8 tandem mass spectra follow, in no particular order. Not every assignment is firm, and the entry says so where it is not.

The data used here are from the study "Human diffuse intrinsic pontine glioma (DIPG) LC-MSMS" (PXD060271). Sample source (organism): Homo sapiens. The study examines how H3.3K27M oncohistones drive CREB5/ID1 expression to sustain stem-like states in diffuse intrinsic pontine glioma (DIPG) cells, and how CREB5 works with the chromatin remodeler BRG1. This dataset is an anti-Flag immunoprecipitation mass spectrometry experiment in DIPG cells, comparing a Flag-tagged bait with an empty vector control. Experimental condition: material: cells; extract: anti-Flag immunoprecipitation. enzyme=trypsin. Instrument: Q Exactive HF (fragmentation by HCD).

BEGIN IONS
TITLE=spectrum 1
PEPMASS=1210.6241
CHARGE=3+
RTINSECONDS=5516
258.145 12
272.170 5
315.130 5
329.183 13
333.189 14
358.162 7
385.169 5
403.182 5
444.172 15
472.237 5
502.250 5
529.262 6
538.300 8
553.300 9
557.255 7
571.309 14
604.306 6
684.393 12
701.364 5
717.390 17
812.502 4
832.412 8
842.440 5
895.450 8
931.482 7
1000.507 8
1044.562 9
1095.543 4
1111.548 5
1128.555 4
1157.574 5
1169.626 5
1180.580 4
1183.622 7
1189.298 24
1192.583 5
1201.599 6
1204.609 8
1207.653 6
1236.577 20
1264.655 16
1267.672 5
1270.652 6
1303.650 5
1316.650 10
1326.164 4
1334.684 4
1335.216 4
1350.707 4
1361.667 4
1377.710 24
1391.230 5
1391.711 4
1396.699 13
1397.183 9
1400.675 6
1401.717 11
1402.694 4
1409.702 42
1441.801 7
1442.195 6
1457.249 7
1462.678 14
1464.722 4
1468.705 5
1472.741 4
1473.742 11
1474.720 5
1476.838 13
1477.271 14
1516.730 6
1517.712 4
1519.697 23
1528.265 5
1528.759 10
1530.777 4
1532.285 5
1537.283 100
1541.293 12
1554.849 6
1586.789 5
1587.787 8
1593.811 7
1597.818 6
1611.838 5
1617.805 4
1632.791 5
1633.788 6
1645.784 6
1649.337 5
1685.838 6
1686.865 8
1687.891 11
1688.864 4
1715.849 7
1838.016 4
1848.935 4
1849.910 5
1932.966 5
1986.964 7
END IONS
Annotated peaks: y27++ = 1409.702, precursor-CH4SO+++ = 1189.298, y27-CH4SO++ = 1377.710, y7 = 717.390, y12 = 1264.655, y3 = 333.189, b6 = 571.309, b7 = 684.393, GTV internal = 258.145, y28++ = 1473.742, y13 = 1401.717, y10 = 1044.562, b6-H2O = 553.300, precursor-H2O+++ = 1204.609, y8 = 832.412, b23++ = 1183.622, LED internal = 358.162, b28++ = 1457.249, y9 = 931.482, y11 = 1207.653, y14 = 1516.730, y6 = 604.306, y27-H2O++ = 1400.675, y15 = 1645.784, y18 = 1932.966, y13++ = 701.364, b27-NH3++ = 1391.230, b32++ = 1649.337, y28-H2O++ = 1464.722, y21++ = 1095.543, b8 = 812.502
Top candidate: VLSAEALKPGM[Oxidation]LLTGTVSSLEDHGYLVDIGVDGTR (0.35) or other (0.65)

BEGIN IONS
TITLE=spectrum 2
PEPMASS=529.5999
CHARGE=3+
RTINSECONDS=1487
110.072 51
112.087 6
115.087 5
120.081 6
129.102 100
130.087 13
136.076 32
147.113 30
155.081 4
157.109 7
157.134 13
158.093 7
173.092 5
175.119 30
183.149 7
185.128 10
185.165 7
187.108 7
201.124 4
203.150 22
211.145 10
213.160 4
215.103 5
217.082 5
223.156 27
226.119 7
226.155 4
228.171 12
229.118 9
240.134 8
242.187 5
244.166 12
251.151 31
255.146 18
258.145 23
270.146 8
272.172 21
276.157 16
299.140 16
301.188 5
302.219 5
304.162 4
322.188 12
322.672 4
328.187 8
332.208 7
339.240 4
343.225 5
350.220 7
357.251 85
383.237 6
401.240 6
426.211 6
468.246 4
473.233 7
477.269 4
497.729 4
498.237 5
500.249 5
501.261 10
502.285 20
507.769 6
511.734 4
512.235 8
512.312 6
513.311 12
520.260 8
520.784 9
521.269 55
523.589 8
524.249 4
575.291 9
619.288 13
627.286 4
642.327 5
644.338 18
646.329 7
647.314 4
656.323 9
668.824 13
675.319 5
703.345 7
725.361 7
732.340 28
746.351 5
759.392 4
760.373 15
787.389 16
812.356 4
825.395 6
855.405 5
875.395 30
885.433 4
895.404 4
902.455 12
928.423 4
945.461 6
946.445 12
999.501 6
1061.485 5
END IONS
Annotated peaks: y1-H2O = 129.102, immonium H = 110.072, immonium Y = 136.076, b2 = 251.151, y1 = 147.113, a2 = 223.156, y2-H2O = 258.145, y2 = 276.157, y1-NH3 = 130.087, y10++ = 619.288, y11++ = 668.824, y4 = 501.261, b11++ = 656.323, precursor-H2O+++ = 523.589, y8++ = 473.233, b3 = 350.220, b3-H2O = 332.208, y12++ = 725.361, y8 = 945.461, b5 = 642.327, y8-NH3 = 928.423, b11-H2O++ = 647.314
Top candidate: HLVYESDKNKD[Dehydrated]EK (0.55) or HLVYESD[Dehydrated]KNKDEK (0.15) or HLVYESDKNKDE[Dehydrated]K (0.10) or HLVYES[Dehydrated]DKNKDEK (0.05) or other (0.15)

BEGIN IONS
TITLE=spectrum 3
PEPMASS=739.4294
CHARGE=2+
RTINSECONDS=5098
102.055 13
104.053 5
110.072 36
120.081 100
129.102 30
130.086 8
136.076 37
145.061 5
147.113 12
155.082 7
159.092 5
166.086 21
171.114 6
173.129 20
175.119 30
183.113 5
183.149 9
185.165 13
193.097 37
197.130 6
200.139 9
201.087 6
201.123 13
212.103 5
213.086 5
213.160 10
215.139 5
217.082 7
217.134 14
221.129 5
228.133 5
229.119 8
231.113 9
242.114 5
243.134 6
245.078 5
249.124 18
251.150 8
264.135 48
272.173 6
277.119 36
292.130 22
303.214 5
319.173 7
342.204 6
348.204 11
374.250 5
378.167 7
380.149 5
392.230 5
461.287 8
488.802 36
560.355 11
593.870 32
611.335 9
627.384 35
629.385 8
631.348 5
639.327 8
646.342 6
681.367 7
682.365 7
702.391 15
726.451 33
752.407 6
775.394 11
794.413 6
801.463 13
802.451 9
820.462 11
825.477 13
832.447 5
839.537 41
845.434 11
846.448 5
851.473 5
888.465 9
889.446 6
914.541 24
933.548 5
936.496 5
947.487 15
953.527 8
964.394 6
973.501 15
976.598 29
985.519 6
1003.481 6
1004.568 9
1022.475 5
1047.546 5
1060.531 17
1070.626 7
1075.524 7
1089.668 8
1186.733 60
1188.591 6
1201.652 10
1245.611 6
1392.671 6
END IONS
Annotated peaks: y10 = 1186.733, a2 = 264.135, y7 = 839.537, immonium Y = 136.076, a1 = 193.097, immonium H = 110.072, y8++ = 488.802, y5 = 627.384, y6 = 726.451, y10++ = 593.870, y1 = 175.119, y8 = 976.598, b2 = 292.130, immonium E = 102.055, PLHLV internal = 560.355, PLH internal = 348.204, a5 = 611.335, PLHL internal = 461.287, y9 = 1089.668, b5 = 639.327, y11++ = 629.385, b6 = 752.407, b7 = 851.473
Top candidate: [Carbamidomethyl]-YAPLHLVPLIER (0.80) or other (0.20)

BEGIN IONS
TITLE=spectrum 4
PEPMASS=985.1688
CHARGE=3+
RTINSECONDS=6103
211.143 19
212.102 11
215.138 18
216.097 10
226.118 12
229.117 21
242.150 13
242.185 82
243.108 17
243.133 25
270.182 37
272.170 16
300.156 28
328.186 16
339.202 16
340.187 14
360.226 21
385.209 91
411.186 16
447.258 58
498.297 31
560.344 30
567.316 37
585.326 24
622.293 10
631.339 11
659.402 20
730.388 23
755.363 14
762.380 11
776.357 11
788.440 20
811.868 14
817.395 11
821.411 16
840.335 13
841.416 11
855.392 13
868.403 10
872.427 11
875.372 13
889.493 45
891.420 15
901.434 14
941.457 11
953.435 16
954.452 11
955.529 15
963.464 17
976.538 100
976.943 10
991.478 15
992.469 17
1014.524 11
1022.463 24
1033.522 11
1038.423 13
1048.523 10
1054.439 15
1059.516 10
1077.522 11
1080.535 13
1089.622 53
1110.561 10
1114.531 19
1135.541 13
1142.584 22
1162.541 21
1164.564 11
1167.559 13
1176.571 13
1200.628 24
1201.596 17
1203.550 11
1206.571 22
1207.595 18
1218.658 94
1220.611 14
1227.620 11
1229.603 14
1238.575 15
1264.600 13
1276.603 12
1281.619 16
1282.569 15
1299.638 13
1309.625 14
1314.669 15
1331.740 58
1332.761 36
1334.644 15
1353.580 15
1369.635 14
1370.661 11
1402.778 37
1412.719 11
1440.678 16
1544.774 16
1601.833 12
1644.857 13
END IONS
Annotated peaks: y9 = 976.538, y11 = 1218.658, b3 = 385.209, a2 = 242.185, y12 = 1331.740, y4 = 447.258, y10 = 1089.622, y8 = 889.493, b5-H2O = 567.316, y13 = 1402.778, b2 = 270.182, b4 = 498.297, y5 = 560.344, IE internal = 243.133, b5 = 585.326, y11-H2O = 1200.628, b6-H2O = 730.388, y3 = 360.226, DI internal = 229.117, b11 = 1162.541, y6 = 659.402, y7 = 788.440, IE-CO internal = 215.138, NQ internal = 243.108, a12 = 1281.619, VDI internal = 328.186, b9 = 991.478, b12 = 1309.625, y22-NH3++ = 1176.571, y15 = 1644.857
Top candidate: [Carbamidomethyl]-LVDISYGGENGFNQAIELSTEVLSNVK (0.70) or other (0.30)

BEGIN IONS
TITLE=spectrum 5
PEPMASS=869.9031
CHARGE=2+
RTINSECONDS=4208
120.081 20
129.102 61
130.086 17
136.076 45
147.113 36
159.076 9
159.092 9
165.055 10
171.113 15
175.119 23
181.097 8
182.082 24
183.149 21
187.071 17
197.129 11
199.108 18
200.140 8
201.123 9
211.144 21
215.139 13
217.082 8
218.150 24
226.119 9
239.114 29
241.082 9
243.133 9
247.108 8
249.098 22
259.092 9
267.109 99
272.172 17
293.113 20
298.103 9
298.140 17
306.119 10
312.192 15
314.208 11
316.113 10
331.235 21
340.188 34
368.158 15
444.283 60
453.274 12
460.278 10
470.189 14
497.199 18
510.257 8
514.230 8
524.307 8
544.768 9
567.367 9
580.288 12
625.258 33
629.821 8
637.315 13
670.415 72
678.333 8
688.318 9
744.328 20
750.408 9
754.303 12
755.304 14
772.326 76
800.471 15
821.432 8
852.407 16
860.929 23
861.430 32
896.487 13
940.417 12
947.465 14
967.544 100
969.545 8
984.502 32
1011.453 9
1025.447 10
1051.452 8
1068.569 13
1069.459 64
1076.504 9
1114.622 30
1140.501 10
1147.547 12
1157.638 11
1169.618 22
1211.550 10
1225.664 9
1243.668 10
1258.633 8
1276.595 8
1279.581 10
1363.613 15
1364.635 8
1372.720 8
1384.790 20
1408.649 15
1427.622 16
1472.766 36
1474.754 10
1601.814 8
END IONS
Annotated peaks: y1 = 175.119, immonium F = 120.081, b2 = 199.108, y11 = 1427.622, b3 = 312.192, y11-CH4SO = 1363.613, a2 = 171.113, y7-CH4SO = 947.465, y9-CH4SO = 1147.547, y9 = 1211.550, y8 = 1140.501, y8-CH4SO = 1076.504, y7 = 1011.453, y5 = 678.333, b5-H2O = 510.257, b2-H2O = 181.097
Top candidate: TPLSEAEFE[Carbamidomethyl]EIM[Oxidation]NR (0.30) or other (0.70)

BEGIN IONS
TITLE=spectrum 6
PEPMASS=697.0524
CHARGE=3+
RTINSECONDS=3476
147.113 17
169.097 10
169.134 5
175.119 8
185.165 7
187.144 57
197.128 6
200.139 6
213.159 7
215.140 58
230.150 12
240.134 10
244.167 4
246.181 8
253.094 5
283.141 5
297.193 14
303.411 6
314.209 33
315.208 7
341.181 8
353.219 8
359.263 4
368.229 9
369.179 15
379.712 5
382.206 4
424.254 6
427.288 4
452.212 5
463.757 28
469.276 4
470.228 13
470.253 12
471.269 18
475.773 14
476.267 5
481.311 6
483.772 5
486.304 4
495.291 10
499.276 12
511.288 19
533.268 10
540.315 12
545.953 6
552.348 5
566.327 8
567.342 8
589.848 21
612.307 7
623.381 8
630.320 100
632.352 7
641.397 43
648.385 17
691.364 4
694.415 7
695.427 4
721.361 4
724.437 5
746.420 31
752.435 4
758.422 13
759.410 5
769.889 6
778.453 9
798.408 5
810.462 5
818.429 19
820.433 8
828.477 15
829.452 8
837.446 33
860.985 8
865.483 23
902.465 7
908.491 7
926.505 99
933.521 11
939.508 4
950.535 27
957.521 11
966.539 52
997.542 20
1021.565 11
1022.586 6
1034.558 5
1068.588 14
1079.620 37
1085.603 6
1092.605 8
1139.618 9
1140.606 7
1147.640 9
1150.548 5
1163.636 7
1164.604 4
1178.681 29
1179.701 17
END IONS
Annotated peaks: y8 = 630.320, y11 = 926.505, LT internal = 215.140, LT-CO internal = 187.144, b9 = 837.446, y18++ = 746.420, y11++ = 463.757, b10 = 950.535, y12 = 997.542, b11++ = 511.288, y1 = 147.113, b4 = 369.179, b10++ = 475.773, y13 = 1068.588, KPA internal = 297.193, y9 = 758.422, b5 = 470.228, y12++ = 499.276, TK internal = 230.150, b11 = 1021.565, PAALAA internal = 495.291, PA internal = 169.097, y7 = 533.268, PAA internal = 240.134, KPAA internal = 368.229, y14 = 1139.618, a4 = 341.181, y10 = 829.452, b12 = 1092.605, y20++ = 860.985, PAAL internal = 353.219, y11-H2O = 908.491, b13 = 1163.636, y8-H2O = 612.307, PAALA internal = 424.254, AK internal = 200.139, LT-H2O internal = 197.128, PGGA internal = 283.141, y9++ = 379.712, y19++ = 810.462, b5-H2O = 452.212
Top candidate: TN[Ammonia-loss]GLTKPAALAAAPAKPGGAGGSK (0.70) or other (0.30)

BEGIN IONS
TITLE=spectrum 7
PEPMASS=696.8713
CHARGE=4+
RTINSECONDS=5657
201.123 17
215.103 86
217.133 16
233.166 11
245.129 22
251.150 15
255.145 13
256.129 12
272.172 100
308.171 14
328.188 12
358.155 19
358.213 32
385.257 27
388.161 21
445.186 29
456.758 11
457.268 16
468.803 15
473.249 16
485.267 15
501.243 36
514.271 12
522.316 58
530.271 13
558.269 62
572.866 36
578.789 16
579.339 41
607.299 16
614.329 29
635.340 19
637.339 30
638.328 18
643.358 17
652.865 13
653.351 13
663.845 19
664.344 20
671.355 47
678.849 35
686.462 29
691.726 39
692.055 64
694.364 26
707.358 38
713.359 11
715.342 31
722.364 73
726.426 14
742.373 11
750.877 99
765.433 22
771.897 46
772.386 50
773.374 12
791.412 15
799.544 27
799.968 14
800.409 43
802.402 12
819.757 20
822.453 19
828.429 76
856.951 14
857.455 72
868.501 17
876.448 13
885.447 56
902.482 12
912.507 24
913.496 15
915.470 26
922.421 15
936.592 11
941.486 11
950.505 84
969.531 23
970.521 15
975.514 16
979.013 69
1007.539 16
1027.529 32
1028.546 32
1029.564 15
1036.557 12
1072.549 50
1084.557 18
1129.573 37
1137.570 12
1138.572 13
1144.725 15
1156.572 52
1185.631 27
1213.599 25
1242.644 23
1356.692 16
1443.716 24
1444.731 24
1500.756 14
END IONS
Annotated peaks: y2 = 272.172, y12++ = 750.877, b2 = 215.103, b7 = 828.429, y21+++ = 857.455, y16++ = 979.013, y4 = 522.316, b9 = 1072.549, y13++ = 800.409, y11++ = 707.358, LSYH internal = 501.243, IPF internal = 358.213, y8 = 1027.529, b6 = 715.342, y5 = 637.339, b10 = 1185.631, y3 = 385.257, y9 = 1213.599, y7 = 912.507, y6 = 765.433, SYH internal = 388.161, y20+++ = 819.757, y10++ isotope = 664.344, y10++ = 663.845, y9++ = 607.299, y13-H2O++ = 791.412, y12 = 1500.756, y14++ = 856.951, y2-NH3 = 255.145, y8++ = 514.271, b3 = 328.188, y7++ = 456.758
Top candidate: DVLSYHIPFLVSSIE[Carbamidomethyl]DFKDHIPR (0.25) or other (0.75)

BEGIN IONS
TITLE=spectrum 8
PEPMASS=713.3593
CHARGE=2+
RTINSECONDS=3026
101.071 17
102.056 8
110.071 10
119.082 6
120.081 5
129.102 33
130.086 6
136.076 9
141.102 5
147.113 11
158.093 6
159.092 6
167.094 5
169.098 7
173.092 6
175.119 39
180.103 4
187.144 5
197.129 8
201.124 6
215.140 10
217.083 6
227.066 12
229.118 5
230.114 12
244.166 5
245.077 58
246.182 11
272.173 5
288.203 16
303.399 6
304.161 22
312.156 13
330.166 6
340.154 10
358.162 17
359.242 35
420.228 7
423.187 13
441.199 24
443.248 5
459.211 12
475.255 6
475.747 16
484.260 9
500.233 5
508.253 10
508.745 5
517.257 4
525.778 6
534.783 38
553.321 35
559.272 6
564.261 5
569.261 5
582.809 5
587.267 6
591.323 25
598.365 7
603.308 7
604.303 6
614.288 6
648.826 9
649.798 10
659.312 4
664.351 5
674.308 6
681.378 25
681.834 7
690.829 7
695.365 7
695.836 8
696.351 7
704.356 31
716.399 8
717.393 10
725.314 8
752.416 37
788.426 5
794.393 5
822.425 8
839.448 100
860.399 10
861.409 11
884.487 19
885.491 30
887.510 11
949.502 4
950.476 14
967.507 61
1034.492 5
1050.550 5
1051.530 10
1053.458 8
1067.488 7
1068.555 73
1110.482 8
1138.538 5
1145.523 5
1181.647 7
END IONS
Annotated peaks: y7 = 839.448, y9 = 1068.555, y8 = 967.507, b2 = 245.077, y1 = 175.119, y9++ = 534.783, y6 = 752.416, y3 = 359.242, y4 = 553.321, precursor-H2O++ = 704.356, y10++ = 591.323, y5 = 681.378, b4-H2O = 441.199, immonium Q = 101.071, b3 = 358.162, y8-NH3++ = 475.747, y2 = 288.203, y8-NH3 = 950.476, b2-H2O = 227.066, TQ internal = 230.114, b4 = 459.211, y9-NH3 = 1051.530, b3-H2O = 340.154, immonium H = 110.071, IT internal = 215.140, y8++ = 484.260, a1 = 102.056, y7-NH3 = 822.425, IT-H2O internal = 197.129, y7++ = 420.228, y10 = 1181.647, a3 = 330.166, y9-H2O++ = 525.778, a2 = 217.083, y8-H2O++ = 475.255, y1-NH3 = 158.093, b5 = 587.267, DI-CO internal = 201.124, a5 = 559.272, IT-CO internal = 187.144, DI internal = 229.118, y9-H2O = 1050.550, b5-H2O = 569.261, y10-NH3++ = 582.809, y5-NH3 = 664.351, y8-H2O = 949.502
Top candidate: EDITQSAQH[Carbamidomethyl]ALR (0.90)